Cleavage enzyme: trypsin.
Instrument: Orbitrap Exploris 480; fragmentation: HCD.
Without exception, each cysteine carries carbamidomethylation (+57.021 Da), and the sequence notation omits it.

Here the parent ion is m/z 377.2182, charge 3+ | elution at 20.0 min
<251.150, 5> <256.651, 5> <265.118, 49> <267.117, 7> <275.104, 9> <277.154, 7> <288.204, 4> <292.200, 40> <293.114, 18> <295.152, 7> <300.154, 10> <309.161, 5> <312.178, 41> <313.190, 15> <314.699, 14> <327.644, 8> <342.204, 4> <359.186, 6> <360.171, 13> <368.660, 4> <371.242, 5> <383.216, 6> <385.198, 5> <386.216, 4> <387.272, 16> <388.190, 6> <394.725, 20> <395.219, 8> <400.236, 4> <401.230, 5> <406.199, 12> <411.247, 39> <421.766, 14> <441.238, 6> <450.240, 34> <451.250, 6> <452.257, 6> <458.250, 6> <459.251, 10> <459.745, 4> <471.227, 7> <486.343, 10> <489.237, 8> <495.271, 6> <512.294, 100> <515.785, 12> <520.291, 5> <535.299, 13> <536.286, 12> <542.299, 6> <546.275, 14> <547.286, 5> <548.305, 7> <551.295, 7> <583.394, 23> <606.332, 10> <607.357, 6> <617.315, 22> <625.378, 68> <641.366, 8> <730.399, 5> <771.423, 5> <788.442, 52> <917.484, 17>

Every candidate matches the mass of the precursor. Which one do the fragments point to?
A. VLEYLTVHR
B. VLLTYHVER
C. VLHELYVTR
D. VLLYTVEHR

(A)
Ion matches (b and y): 12 for A, 3 for B, 3 for C and 4 for D.

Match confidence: high
Labelled peaks: 256.651 = y4(2+) | 265.118 = internal-EY-28 | 275.104 = internal-EY-18 | 277.154 = internal-YL | 293.114 = internal-EY | 295.152 = y2-17 | 312.178 = y2 | 313.190 = y5(2+) | 342.204 = b3 | 386.216 = y6-17(2+) | 388.190 = internal-LEY-18 | 394.725 = y6(2+) | 406.199 = internal-LEY | 411.247 = y3 | 450.240 = y7-18(2+) | 459.251 = y7(2+) | 495.271 = y4-17 | 512.294 = y4 | 515.785 = y8(2+) | 625.378 = y5 | 771.423 = y6-17 | 788.442 = y6 | 917.484 = y7
Apparently also in the isolation window: VLDALAYAHR (3+), giving 383.216 = y3 | 546.275 = y4 | 617.315 = y5 | 730.399 = y6